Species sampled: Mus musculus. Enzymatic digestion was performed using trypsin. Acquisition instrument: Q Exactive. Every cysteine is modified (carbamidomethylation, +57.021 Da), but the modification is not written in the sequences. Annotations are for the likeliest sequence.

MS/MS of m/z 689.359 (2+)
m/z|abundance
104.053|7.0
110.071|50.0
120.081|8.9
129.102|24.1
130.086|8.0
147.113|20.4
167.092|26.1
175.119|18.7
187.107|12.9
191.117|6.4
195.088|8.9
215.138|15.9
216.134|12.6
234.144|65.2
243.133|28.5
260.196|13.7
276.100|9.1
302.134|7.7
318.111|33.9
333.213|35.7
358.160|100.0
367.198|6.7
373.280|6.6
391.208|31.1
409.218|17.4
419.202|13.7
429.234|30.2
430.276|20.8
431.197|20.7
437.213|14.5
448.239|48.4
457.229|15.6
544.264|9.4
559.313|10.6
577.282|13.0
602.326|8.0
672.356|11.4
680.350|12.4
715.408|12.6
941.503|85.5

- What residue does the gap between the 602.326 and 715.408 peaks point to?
  Observed difference: 113.082. Matching residue: leucine or isoleucine (L/I). Residue mass: 113.084.

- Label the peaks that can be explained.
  {"175.12": "y1", "430.28": "y4", "602.33": "y6", "715.41": "y7", "941.50": "y9", "243.13": "b2", "437.21": "b4", "419.20": "b4-H2O", "215.14": "a2", "409.22": "a4", "680.35": "prec-H2O++", "110.07": "imm H"}

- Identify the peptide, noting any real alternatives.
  {"ELGHPEIGDAIAR": 0.99}

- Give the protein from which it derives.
  Farnesyl pyrophosphate synthase (Fdps, Q920E5), residues 32 to 44.

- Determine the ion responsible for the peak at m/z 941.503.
  At m/z 941.503: y9, corresponding to the last 9 residues (PEIGDAIAR), charge 1+.

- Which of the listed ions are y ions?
  y1, y4, y6, y7 and y9.